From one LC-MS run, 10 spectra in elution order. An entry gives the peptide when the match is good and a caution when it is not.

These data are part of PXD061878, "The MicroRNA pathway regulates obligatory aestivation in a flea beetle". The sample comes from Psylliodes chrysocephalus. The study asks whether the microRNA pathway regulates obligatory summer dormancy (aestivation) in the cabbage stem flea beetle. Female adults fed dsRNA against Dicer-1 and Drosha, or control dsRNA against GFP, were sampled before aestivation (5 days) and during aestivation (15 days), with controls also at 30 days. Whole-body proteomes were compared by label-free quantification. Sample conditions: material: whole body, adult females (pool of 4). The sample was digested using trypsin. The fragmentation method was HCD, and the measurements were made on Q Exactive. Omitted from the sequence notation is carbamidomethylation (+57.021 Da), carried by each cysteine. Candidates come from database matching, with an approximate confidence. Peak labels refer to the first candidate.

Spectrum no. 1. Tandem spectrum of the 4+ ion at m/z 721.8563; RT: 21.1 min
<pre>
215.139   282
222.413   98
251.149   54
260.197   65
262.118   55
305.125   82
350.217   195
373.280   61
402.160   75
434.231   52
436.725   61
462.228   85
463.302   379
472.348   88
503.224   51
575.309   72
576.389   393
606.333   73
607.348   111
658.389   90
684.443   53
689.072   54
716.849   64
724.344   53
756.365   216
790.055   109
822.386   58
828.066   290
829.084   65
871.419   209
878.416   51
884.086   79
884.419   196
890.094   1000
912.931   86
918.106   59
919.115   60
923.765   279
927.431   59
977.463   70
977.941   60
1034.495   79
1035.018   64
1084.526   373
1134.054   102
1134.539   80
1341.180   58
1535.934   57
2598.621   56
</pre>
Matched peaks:
- y5, 606.333
- y7^2, 436.725
- y14^2, 884.419
- y15^2, 912.931
- y16^2, 977.463
- y18^2, 1084.526
- y19^2, 1134.054
- y19^3, 756.365
- y20^3, 790.055
- y21^3, 828.066
- y23^3, 890.094
- y24^3, 923.765
- b2, 215.139
- precursor-H2O^4, 716.849
- internal TGEN, 402.160
Leading candidate: LTGENTVTIEGKHEEKEDEHGQVFR with an M+2 precursor
Estimated confidence: 0.90
Other candidates: none
Calculated monoisotopic mass: 2881.3842 Da

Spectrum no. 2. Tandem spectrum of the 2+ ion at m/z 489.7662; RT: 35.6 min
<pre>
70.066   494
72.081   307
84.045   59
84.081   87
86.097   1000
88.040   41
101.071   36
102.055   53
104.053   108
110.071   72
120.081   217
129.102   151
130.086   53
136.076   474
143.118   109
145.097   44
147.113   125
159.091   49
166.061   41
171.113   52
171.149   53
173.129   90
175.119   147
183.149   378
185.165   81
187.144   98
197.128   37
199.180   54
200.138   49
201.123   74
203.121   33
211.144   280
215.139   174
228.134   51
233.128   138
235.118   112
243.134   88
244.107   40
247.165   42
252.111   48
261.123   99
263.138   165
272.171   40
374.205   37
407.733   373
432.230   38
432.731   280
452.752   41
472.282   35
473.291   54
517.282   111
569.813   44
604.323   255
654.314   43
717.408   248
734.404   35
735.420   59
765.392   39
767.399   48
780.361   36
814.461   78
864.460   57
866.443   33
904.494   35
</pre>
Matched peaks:
- y1, 175.119
- y5, 604.323
- y6, 717.408
- y7, 814.461
- y7^2, 407.733
- b2, 261.123
- b3, 374.205
- a2, 233.128
- internal PL-CO, 183.149
- internal IN-CO, 200.138
- internal PL, 211.144
- internal IN, 228.134
- Imm-P, 70.066
- Imm-L/I, 86.097
- Imm-M, 104.053
- Imm-Y, 136.076
Leading candidate: YPLINAMR with an M+1 precursor
Estimated confidence: 0.90
Other candidates: none
Calculated monoisotopic mass: 976.5164 Da

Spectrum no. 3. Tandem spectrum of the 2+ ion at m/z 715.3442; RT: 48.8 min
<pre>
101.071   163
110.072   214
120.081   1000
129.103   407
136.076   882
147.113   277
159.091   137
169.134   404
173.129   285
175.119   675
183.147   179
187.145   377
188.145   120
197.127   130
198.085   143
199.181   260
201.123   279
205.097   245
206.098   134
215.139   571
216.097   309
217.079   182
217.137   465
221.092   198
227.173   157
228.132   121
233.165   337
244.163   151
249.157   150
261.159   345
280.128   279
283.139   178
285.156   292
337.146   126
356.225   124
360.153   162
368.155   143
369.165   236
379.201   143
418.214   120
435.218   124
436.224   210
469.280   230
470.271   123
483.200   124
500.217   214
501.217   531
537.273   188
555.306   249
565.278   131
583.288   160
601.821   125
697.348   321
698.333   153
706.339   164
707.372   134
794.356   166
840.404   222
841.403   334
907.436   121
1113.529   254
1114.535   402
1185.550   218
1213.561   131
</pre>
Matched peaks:
- y1, 147.113
- y4, 537.273
- y6, 794.356
- y7, 907.436
- y9, 1185.550
- b3, 360.153
- y1-H2O, 129.103
- a2, 217.137
- precursor-H2O^2, 706.339
- Imm-Q, 101.071
- Imm-F, 120.081
- Imm-Y, 136.076
Leading candidate: IMDYIQEFNEK
Estimated confidence: 0.45
Other candidates: none

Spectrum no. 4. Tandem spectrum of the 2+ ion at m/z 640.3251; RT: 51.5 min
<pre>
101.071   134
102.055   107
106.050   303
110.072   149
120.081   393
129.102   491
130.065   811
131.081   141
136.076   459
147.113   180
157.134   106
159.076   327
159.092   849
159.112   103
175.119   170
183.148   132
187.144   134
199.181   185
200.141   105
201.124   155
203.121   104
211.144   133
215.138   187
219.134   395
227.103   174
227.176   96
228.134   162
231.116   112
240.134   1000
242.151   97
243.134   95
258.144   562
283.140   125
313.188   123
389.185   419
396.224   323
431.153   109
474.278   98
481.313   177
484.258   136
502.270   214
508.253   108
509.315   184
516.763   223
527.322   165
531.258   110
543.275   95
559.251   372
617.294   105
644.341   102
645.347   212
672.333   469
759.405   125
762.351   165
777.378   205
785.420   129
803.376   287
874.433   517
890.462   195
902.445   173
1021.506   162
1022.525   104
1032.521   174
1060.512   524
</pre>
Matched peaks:
- y1, 106.050
- y2, 219.134
- y6, 777.378
- y7, 890.462
- y8, 1021.506
- b2, 159.076
- b3, 258.144
- b4, 389.185
- b5, 502.270
- b7, 759.405
- b8, 874.433
- b9, 1060.512
- y2-H2O, 201.124
- b3-H2O, 240.134
- b5-H2O, 484.258
- a2, 131.081
- a5, 474.278
- a9, 1032.521
- internal VM-CO, 203.121
- internal VM, 231.116
- internal EDW, 431.153
- internal KEDW, 559.251
- Imm-E, 102.055
- Imm-W, 159.092
Leading candidate: ASVMIKEDWLS with an M+1 precursor
Estimated confidence: 0.99
Other candidates: none
Calculated monoisotopic mass: 1277.6326 Da

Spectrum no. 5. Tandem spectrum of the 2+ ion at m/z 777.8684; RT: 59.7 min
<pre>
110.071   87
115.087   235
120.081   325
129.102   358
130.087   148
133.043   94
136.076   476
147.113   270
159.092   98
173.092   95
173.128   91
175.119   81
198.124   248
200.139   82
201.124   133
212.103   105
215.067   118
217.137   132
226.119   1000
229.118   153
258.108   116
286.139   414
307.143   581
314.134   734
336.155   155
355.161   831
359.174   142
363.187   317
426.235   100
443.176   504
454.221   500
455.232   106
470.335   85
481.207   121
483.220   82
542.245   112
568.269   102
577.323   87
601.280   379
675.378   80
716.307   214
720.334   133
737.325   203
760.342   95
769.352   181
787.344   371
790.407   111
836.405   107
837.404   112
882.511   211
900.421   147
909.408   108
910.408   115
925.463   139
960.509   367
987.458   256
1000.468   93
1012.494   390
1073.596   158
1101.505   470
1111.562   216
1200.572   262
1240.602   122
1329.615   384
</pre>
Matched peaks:
- y1, 147.113
- y2, 307.143
- y4, 601.280
- y5, 716.307
- y6, 787.344
- y7, 900.421
- y8, 987.458
- y10, 1200.572
- y11, 1329.615
- b2, 226.119
- b3, 355.161
- b5, 568.269
- y1-H2O, 129.102
- y1-NH3, 130.087
- y9-H2O^2, 542.245
- y12-H2O^2, 720.334
- a2, 198.124
- precursor-NH3^2, 769.352
- internal SI-CO, 173.128
- internal SI, 201.124
- internal EV, 229.118
- internal QE, 258.108
- internal ADFF, 481.207
- Imm-F, 120.081
- Imm-C(cam), 133.043
Leading candidate: PQEVNSIADFFCK
Estimated confidence: 0.99
Other candidates: none
Calculated monoisotopic mass: 1553.7184 Da; Precursor error: +2.5 ppm; Specificity: one end was not made by the enzyme

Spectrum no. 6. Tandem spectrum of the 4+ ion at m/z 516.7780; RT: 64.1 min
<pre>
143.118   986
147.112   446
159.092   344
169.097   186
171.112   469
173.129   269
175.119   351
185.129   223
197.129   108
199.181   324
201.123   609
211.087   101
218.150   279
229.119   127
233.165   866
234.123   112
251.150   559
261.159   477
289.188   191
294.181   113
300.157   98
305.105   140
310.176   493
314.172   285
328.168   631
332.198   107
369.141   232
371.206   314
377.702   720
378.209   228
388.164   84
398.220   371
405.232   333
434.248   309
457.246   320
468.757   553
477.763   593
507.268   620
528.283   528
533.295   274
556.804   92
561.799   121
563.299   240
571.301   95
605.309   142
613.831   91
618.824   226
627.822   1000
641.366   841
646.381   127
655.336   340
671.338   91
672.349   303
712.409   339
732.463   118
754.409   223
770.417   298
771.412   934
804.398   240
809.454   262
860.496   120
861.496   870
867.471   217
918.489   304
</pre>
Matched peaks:
- y1, 147.112
- y2, 310.176
- y3, 457.246
- y4, 528.283
- y5, 641.366
- y6, 712.409
- y7, 809.454
- y7^2, 405.232
- b3, 371.206
- b5, 655.336
- b5^2, 328.168
- b6, 754.409
- b6^2, 377.702
- b7, 867.471
- b7^2, 434.248
- b8^2, 477.763
- b10^2, 627.822
- b8-H2O^2, 468.757
- b9-H2O^2, 561.799
- b10-H2O^2, 618.824
- internal PA, 169.097
- internal LS-CO, 173.129
- internal AI, 185.129
- internal LS, 201.123
- internal IAF, 332.198
- internal SWN, 388.164
- Imm-W, 159.092
Leading candidate: RVDFHVLSWNPAIAFYK with an M+1 precursor
Estimated confidence: 0.99
Other candidates: none
Calculated monoisotopic mass: 2062.0789 Da

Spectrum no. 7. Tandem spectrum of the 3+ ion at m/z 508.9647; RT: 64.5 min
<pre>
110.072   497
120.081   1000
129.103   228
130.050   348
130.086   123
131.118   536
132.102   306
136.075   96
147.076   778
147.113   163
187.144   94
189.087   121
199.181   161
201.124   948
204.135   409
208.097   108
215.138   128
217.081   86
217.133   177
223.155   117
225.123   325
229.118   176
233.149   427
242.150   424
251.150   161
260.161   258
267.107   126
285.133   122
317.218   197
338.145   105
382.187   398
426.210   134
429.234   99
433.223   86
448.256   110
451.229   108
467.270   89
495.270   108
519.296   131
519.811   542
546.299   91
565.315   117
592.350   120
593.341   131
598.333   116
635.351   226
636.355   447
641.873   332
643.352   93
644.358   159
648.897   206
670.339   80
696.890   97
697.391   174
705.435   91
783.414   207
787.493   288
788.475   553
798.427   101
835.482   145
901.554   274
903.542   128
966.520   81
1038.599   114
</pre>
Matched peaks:
- y1, 147.113
- y2, 204.135
- y3, 317.218
- y4, 448.256
- y5, 519.296
- y8, 788.475
- y9, 901.554
- y10, 1038.599
- y10^2, 519.811
- y11^2, 593.341
- y12^2, 641.873
- b2, 242.150
- y1-H2O, 129.103
- y1-NH3, 130.086
- y13-NH3^2, 697.391
- b2-NH3, 225.123
- internal PFH, 382.187
- internal PFHI, 495.270
- Imm-H, 110.072
- Imm-F, 120.081
Leading candidate: IQPFHIGVLAMLGK with an M+1 precursor
Estimated confidence: 0.99
Other candidates: none
Calculated monoisotopic mass: 1522.8694 Da

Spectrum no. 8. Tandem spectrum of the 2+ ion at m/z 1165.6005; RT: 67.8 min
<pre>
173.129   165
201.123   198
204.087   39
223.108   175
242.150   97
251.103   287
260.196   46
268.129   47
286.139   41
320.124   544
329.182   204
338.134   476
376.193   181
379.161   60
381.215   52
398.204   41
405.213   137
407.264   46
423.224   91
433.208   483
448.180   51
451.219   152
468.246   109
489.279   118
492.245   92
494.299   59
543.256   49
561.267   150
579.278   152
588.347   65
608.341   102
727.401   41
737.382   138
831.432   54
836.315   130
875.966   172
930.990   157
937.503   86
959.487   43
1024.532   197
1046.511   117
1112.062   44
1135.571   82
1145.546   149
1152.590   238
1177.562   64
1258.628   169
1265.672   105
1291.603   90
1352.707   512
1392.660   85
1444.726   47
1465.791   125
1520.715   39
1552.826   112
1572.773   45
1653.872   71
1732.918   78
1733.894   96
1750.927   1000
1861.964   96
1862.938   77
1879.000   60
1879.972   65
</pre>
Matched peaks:
- y2, 260.196
- y3, 407.264
- y4, 494.299
- y5, 608.341
- y6, 737.382
- y8, 937.503
- y9, 1024.532
- y10, 1152.590
- y11, 1265.672
- y12, 1352.707
- y13, 1465.791
- y14, 1552.826
- y15, 1653.872
- y16, 1750.927
- y16^2, 875.966
- b2, 251.103
- b3, 338.134
- b4, 451.219
- b5, 579.278
- y10-NH3, 1135.571
- y16-H2O, 1732.918
- y16-NH3, 1733.894
- y17-NH3, 1861.964
- y17-H2O^2, 930.990
- b3-H2O, 320.124
- b4-H2O, 433.208
- b5-H2O, 561.267
- b9-H2O, 959.487
- b10-H2O, 1046.511
- a2, 223.108
- a4, 423.224
- internal SI-CO, 173.129
- internal SI, 201.123
- internal IQ, 242.150
- internal PTS-H2O, 268.129
- internal PTS, 286.139
- internal SIQ, 329.182
- internal YSIQ, 492.245
Leading candidate: SYSIQPTSISIQSTVENSFIK with an M+1 precursor
Estimated confidence: 0.99
Other candidates: none
Calculated monoisotopic mass: 2328.1849 Da

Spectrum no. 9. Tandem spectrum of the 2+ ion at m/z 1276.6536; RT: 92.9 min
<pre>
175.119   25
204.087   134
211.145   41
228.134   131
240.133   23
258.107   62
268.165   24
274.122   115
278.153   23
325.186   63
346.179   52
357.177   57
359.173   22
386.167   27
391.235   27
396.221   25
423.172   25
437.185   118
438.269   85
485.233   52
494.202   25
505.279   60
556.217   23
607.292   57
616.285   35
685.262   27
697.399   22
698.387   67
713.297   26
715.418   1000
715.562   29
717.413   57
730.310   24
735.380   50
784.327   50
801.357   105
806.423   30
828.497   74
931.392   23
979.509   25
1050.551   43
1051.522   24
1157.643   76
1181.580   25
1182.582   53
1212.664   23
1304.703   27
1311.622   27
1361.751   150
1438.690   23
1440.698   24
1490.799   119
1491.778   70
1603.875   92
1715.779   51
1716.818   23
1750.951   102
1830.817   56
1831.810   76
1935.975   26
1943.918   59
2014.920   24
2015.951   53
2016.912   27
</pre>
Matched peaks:
- y2, 278.153
- y3, 391.235
- y4, 505.279
- y6, 715.418
- y7, 828.497
- y10, 1157.643
- y11, 1304.703
- y12, 1361.751
- y13, 1490.799
- y14, 1603.875
- y15, 1750.951
- b2, 228.134
- b3, 357.177
- b4, 485.233
- b5, 616.285
- b6, 730.310
- b7, 801.357
- y6-NH3, 698.387
- b6-NH3, 713.297
- b7-NH3, 784.327
- b8-NH3, 931.392
- internal IP, 211.145
- internal QE, 258.107
- internal PLN, 325.186
- internal NLM, 359.173
- internal QEQ, 386.167
- internal IPLN, 438.269
Leading candidate: VQEQMNAFLEGFSELIPLNLMK with an M+1 precursor
Estimated confidence: 0.99
Other candidates: none
Calculated monoisotopic mass: 2550.2862 Da

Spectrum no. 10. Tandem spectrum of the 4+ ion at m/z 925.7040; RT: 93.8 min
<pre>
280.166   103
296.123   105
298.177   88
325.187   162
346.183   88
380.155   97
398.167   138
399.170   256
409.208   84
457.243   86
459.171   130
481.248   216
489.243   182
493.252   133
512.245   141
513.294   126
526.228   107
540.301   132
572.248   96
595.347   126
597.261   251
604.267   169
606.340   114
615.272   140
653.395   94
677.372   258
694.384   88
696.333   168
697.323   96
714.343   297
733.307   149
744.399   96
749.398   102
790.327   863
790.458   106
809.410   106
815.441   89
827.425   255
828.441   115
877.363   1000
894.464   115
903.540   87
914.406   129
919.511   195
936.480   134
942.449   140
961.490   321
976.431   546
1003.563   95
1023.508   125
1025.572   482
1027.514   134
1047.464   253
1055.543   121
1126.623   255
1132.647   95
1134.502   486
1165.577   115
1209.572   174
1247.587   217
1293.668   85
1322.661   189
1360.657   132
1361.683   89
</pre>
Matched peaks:
- y4, 489.243
- y5, 604.267
- y6, 733.307
- y7, 790.327
- y8, 877.363
- y9, 976.431
- y10, 1047.464
- y11, 1134.502
- y12, 1247.587
- y13, 1360.657
- b6, 615.272
- b7, 714.343
- b8, 827.425
- b9, 942.449
- b10, 1055.543
- y20-H2O^2, 1027.514
- b4-H2O, 398.167
- b5-H2O, 526.228
- b6-H2O, 597.261
- b7-H2O, 696.333
- b7-NH3, 697.323
- b8-H2O, 809.410
- internal DIDD, 459.171
- internal PESIL, 540.301
Leading candidate: EQSAQAVIDIDDLDNLATPESILLSAVSGEDAQDR with an M+1 precursor
Estimated confidence: 0.85
Other candidates: none
Calculated monoisotopic mass: 3697.7806 Da